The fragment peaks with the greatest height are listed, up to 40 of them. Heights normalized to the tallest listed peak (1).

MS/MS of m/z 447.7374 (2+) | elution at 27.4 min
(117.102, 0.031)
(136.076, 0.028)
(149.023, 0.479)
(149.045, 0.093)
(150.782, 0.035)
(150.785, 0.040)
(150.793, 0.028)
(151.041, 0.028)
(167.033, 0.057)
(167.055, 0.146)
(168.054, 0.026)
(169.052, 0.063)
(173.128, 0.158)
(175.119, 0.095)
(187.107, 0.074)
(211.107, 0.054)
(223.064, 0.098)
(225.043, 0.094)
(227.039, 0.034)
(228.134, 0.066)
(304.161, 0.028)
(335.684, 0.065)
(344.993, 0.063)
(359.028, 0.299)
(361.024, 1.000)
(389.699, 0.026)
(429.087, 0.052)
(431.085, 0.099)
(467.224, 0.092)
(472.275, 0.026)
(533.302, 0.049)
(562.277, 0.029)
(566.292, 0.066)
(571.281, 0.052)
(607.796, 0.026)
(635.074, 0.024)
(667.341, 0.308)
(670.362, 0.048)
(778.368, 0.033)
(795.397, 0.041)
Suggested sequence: VQTVYER
Match probability: 99%
Mods: none; Calculated mass: 893.4607 Da; Error: -0.5 ppm; Explained intensity: 20%; Cleavages seen: 6 of 6; Protein: RRM domain-containing protein (CHLRE_12g546700v5, A0A2K3D6H8); Position in protein: 324-330; Neutral mass: 893.460 Da
Matched peaks:
(117.102, 0.031) = ?
(136.076, 0.028) = immonium Y
(149.023, 0.479) = ?
(149.045, 0.093) = ?
(150.782, 0.035) = ?
(150.785, 0.040) = ?
(150.793, 0.028) = ?
(151.041, 0.028) = ?
(167.033, 0.057) = ?
(167.055, 0.146) = ?
(168.054, 0.026) = ?
(169.052, 0.063) = ?
(173.128, 0.158) = ?
(175.119, 0.095) = y1
(187.107, 0.074) = ?
(211.107, 0.054) = b2-NH3
(223.064, 0.098) = ?
(225.043, 0.094) = ?
(227.039, 0.034) = ?
(228.134, 0.066) = b2
(304.161, 0.028) = y2
(335.684, 0.065) = ?
(344.993, 0.063) = ?
(359.028, 0.299) = ?
(361.024, 1.000) = ?
(389.699, 0.026) = ?
(429.087, 0.052) = ?
(431.085, 0.099) = ?
(467.224, 0.092) = y3
(472.275, 0.026) = ?
(533.302, 0.049) = ?
(562.277, 0.029) = ?
(566.292, 0.066) = y4
(571.281, 0.052) = ?
(607.796, 0.026) = ?
(635.074, 0.024) = ?
(667.341, 0.308) = y5
(670.362, 0.048) = ?
(778.368, 0.033) = y6-NH3
(795.397, 0.041) = y6

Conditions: Origin (species): Chlamydomonas reinhardtii. Recorded for this sample: material: soluble secretome of mating gametes; extract: SDS-PAGE gel slice, tryptic digest. Cleavage enzyme: trypsin. The measurements were made on Orbitrap Fusion.